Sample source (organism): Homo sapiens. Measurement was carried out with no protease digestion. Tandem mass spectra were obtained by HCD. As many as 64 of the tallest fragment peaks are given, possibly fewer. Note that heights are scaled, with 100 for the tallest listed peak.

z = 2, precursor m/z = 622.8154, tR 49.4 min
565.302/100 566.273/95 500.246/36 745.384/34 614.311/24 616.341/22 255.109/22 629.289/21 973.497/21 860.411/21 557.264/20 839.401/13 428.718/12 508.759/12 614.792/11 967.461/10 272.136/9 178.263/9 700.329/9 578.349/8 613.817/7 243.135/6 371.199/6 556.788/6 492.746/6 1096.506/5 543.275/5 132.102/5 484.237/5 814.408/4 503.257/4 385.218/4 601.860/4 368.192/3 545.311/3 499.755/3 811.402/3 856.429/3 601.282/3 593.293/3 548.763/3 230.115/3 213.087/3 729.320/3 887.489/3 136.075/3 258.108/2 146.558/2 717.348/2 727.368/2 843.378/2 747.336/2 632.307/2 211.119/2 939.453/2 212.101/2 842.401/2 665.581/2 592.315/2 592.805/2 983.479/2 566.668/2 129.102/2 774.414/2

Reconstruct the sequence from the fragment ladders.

The 2+ precursor ion, m/z 622.8154, has neutral mass 1243.616 Da.

From a start of water plus a proton (19.018), the y ions read from the C-terminal end:
y1 132.102: +113.084 = L/I
y? 616.341: +484.239 = residues not identified by this step
y? 745.384: +129.043 = E
y? 860.411: +115.027 = D
y? 973.497: +113.086 = L/I
From: last y ion; to: whole peptide (MH+); difference: 271.13 = possibly D + R (order not shown)

From the N-terminus, the b series, with one proton (1.007) as its origin:
b2 272.136: +271.129 = possibly D + R (order not shown)
b3 385.218: +113.082 = L/I
b4 500.246: +115.028 = D
b5 629.289: +129.043 = E
b6 700.329: +71.040 = A
b7 856.429: +156.100 = R
MH+ - H2O - last b ion: 370.18 = residues not identified by this step

Given the precursor mass, the b ion at 856.429 and the y ion at 132.102 break bonds that are 257.10 apart: possibly A + W, or E + Q (order not shown)

So far the sequence reads [271.129]LDEAR[257.10]L, with masses in place of the unread parts. Mass does not tell L from I, so L stands for either.

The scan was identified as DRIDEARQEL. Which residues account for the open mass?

DR accounts for the 271.129 gap (calc. 271.128).
QE accounts for the 257.10 gap (calc. 257.101).
Peptide mass: 1243.616 Da (calculated).

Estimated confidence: very strong, 99%
Annotation: y1 = 132.102 | internal QE-CO = 230.115 | y2-H2O = 243.135 | b2-NH3 = 255.109 | internal QE = 258.108 | b2 = 272.136 | b3-NH3 = 368.192 | b3 = 385.218 | b7^2 = 428.718 | b8-NH3^2 = 484.237 | b8^2 = 492.746 | b4 = 500.246 | y9-NH3^2 = 556.788 | b9^2 = 557.264 | y9^2 = 565.302 | y5 = 616.341 | b5 = 629.289 | b6 = 700.329 | y6-H2O = 727.368 | y6 = 745.384 | b7-NH3 = 839.401 | y7-H2O = 842.401 | y7-NH3 = 843.378 | b7 = 856.429 | y7 = 860.411 | b8-NH3 = 967.461 | y8 = 973.497 | b9-NH3 = 1096.506